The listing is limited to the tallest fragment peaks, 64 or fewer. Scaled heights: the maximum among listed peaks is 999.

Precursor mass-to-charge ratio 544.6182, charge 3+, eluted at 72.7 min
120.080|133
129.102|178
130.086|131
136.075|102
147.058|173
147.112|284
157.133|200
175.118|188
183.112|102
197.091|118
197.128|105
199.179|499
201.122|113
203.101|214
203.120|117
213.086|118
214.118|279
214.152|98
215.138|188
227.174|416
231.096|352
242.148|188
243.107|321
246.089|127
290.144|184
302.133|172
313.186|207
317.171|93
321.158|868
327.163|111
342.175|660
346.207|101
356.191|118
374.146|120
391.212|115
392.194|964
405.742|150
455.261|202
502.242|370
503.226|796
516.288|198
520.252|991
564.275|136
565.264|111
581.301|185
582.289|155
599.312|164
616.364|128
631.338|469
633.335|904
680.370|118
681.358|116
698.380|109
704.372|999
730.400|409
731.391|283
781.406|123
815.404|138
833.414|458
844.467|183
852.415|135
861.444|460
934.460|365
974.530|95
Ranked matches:
1. VNQIGSVTEAIQAC[Propionamide]K, probability 99%
Mods: propionamide on C14
Chemical formula: C68H118N20O24S
Calculated monoisotopic mass: 1630.8349 Da
Error: -1.3 ppm
Intensity explained: 68%
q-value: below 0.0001
From protein: Gamma-enolase (ENO2, P09104)
Protein positions: 344-358
Protein's organism: Homo sapiens
Neutral mass: 1630.833 Da
Assignments:
129.102,y1-H2O
130.086,y1-NH3
147.112,y1
183.112,internal-VT-H2O
197.091,b2-NH3
201.122,internal-VT
203.101,internal-TE-CO
213.086,internal-TE-H2O
214.118,b2
214.152,internal-QI-CO
231.096,internal-TE
242.148,internal-QI
243.107,internal-NQ
246.089,internal-AC[Propionamide]
302.133,internal-TEA
313.186,internal-AIQ
317.171,y5 2+
321.158,y2
342.175,b3
356.191,internal-NQI
374.146,internal-QAC[Propionamide]
392.194,y3
455.261,b4
502.242,y4-H2O
503.226,y4-NH3
520.252,y4
581.301,b6-H2O
582.289,b6-NH3
599.312,b6
633.335,y5
680.370,b7-H2O
681.358,b7-NH3
698.380,b7
704.372,y6
815.404,y7-H2O
833.414,y7
934.460,y8

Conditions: The biological material was derived from Homo sapiens. Conditions of this sample: material: brain tissue, Brodmann area 39; extract: sarkosyl-insoluble fraction; clinical group: corticobasal degeneration. Proteins were digested with trypsin. The instrument was Q Exactive HF, and the fragmentation method was HCD.